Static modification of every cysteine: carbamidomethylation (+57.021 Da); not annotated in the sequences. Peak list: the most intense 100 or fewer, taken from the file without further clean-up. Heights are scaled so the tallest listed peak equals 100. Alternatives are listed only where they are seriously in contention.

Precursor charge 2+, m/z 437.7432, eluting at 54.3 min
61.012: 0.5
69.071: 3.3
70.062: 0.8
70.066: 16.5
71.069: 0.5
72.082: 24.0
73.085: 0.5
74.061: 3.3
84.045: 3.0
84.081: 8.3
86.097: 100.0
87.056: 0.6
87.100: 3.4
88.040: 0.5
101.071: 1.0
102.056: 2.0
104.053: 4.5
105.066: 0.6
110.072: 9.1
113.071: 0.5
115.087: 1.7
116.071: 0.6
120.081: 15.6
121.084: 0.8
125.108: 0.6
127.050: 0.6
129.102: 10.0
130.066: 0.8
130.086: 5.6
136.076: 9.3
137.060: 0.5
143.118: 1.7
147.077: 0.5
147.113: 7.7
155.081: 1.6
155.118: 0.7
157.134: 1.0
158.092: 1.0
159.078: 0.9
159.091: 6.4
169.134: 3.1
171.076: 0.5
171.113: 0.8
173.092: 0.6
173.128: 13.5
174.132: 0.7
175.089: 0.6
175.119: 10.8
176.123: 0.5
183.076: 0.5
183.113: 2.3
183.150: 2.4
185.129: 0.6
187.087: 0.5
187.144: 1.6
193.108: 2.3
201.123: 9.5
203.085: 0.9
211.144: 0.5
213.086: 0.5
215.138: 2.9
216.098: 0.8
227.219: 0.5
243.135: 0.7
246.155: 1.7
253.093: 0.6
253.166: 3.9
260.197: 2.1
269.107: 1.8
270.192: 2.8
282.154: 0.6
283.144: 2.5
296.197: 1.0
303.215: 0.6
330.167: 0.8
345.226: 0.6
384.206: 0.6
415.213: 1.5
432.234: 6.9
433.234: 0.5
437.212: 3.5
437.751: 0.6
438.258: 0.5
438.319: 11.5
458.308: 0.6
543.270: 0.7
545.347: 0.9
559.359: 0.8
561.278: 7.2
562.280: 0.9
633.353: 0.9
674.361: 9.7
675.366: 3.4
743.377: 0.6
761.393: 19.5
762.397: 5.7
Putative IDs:
- ISLEWAR, secure, 99%
Modified residues: none | Error: +1.1 ppm | Share of listed intensity explained: 54% | Bond coverage: 6 of 6 | Protein match: Beta-glucosidase A (bglA, Q1CYU5) | Residues the ladder does not order: none
Assignments:
84.045,imm E-H2O
86.097,imm L/I
87.100,imm L/I M+1
102.056,imm E
158.092,y1-NH3
159.091,imm W
173.128,a2
174.132,a2 M+1
175.119,y1
176.123,y1 M+1
183.113,b2-H2O
201.123,b2
215.138,internal-LE-CO
243.135,internal-LE
246.155,y2
296.197,b3-H2O
330.167,internal-SLE
415.213,y3-NH3
432.234,y3
433.234,y3 M+1
543.270,y4-H2O
561.278,y4
562.280,y4 M+1
674.361,y5
675.366,y5 M+1
743.377,y6-H2O
761.393,y6
762.397,y6 M+1

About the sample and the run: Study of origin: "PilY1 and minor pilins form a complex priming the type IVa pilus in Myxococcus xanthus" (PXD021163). The sample analysed here came from Myxococcus xanthus DK 1622. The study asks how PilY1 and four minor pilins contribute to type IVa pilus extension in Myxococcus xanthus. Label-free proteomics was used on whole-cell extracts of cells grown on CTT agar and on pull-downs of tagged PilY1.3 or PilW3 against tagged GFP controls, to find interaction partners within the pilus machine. Proteolytic enzyme: trypsin. The spectra were recorded on Q Exactive.